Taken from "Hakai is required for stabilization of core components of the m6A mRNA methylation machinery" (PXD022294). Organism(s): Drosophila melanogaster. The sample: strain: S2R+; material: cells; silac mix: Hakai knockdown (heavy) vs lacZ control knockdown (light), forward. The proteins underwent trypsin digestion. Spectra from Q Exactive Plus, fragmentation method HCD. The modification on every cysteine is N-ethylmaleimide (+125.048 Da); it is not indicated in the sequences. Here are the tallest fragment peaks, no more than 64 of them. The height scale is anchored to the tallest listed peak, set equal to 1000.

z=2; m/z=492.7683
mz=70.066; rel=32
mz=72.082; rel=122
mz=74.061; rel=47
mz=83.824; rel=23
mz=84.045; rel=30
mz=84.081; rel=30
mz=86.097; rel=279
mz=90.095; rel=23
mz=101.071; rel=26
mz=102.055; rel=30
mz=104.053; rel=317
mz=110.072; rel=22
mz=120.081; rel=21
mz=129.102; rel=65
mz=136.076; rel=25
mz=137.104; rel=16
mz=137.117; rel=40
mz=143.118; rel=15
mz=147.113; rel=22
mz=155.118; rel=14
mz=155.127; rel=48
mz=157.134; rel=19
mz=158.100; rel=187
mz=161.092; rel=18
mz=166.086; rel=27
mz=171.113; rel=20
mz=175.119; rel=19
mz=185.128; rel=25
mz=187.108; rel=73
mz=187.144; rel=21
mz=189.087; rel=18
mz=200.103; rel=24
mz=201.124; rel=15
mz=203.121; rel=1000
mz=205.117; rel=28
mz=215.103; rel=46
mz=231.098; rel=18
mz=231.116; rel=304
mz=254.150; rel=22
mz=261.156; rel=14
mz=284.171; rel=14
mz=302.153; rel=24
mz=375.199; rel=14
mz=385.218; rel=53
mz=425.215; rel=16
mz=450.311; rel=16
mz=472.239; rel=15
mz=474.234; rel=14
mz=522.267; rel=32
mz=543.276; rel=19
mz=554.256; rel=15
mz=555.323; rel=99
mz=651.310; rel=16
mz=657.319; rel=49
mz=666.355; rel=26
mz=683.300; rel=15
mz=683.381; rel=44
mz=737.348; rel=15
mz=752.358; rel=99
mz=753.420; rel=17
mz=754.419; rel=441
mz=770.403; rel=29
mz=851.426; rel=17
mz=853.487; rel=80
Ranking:
- MVAQGLTEK[Label:13C(6)15N(2)]	0.99
Theoretical neutral mass: 983.5201 Da
Precursor error: +2.0 ppm
Explained intensity: 72%
Bond coverage: 7 of 8
Observed mass: 983.522 Da
Annotation:
ion	m/z
y1 +K[Label:13C(6)15N(2)]	155.127
y2 +E	284.171
y3 +T	385.218
y5 +GL	555.323
y6 +Q	683.381
y7 +A	754.419
y8 +V	853.487
b2 +MV	231.116
b3 +A	302.153
y1-H2O	137.117
y6-NH3	666.355
a2	203.121
internal VA-CO	143.118
internal VA	171.113
internal AQ	200.103
internal TE	231.098
imm(V)	72.082
imm(T)	74.061
imm(E-H2O)	84.045
imm(L/I)	86.097
imm(Q)	101.071
imm(E)	102.055
imm(M)	104.053